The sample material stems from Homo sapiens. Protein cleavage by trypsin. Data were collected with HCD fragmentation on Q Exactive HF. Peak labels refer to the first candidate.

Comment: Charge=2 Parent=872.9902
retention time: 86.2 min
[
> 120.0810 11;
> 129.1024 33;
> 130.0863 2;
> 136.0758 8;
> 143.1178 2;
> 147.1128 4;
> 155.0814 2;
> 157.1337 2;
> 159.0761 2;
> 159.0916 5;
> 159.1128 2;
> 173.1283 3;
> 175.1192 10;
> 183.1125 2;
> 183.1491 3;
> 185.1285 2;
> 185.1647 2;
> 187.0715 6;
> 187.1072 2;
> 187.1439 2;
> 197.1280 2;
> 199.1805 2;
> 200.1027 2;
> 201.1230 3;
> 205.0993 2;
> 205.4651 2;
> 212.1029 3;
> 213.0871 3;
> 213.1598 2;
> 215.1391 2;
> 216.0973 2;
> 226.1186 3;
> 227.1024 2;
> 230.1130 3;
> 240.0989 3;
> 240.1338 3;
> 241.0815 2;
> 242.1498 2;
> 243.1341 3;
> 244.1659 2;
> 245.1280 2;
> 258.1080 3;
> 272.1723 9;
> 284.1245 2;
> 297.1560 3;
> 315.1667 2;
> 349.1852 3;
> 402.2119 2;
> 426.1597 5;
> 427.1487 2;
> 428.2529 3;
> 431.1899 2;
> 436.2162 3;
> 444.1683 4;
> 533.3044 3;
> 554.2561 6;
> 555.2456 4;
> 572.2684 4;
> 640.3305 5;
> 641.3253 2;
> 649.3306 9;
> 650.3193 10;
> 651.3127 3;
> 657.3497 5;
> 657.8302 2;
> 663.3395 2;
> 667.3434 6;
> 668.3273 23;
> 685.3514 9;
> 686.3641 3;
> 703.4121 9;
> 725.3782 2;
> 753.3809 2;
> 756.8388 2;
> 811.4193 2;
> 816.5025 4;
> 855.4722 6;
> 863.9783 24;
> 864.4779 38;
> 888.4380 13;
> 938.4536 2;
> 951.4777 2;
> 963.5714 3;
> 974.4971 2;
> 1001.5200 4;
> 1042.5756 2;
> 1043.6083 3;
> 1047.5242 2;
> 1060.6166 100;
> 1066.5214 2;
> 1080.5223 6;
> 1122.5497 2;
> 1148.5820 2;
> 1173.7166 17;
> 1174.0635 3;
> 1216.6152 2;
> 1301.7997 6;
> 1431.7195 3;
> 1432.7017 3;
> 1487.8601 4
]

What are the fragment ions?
{"y1+ +R": 175.1192, "y3+ +SS": 349.1852, "y5+ +AL": 533.3044, "y7+ +GL": 703.4121, "y8+ +L": 816.5025, "y9+ +F": 963.5714, "y10+ +P": 1060.6166, "y11+ +L": 1173.7166, "y12+ +K": 1301.7997, "y14+ +GE": 1487.8601, "b2+ +QE": 258.1080, "b4+ +GE": 444.1683, "b5+ +K": 572.2684, "b6+ +L": 685.3514, "b9+ +PFL": 1042.5756, "y2-NH3+": 245.1280, "y10-NH3+": 1043.6083, "b2-H2O+": 240.0989, "b2-NH3+": 241.0815, "b4-H2O+": 426.1597, "b4-NH3+": 427.1487, "b5-H2O+": 554.2561, "b5-NH3+": 555.2456, "b6-H2O+": 667.3434, "b6-NH3+": 668.3273, "a2+": 230.1130, "parent-H2O++": 863.9783, "parent-NH3++": 864.4779, "int LA-CO": 157.1337, "int EG-CO": 159.0761, "int LS-CO": 173.1283, "int LS-H2O": 183.1125, "int LA": 185.1285, "int EG": 187.0715, "int LS": 201.1230, "int GLA": 242.1498, "int GEK-H2O": 297.1560, "int GEK": 315.1667, "int GEKL": 428.2529, "F immonium": 120.0810}

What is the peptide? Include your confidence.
{"QEGEKLPFLGLALSSR": "99%"}

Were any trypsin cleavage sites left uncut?
Yes, 1; the enzyme did not cut after K5.

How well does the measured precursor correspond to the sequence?
The theoretical m/z is 872.9832, which gives an error of +8.0 ppm.

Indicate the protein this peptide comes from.
General transcription and DNA repair factor IIH helicase subunit XPD (ERCC2, P18074), residues 97 to 112.

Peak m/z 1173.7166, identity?
The peak at m/z 1173.7166 is y11+: the last 11 residues (LPFLGLALSSR), charge 1+.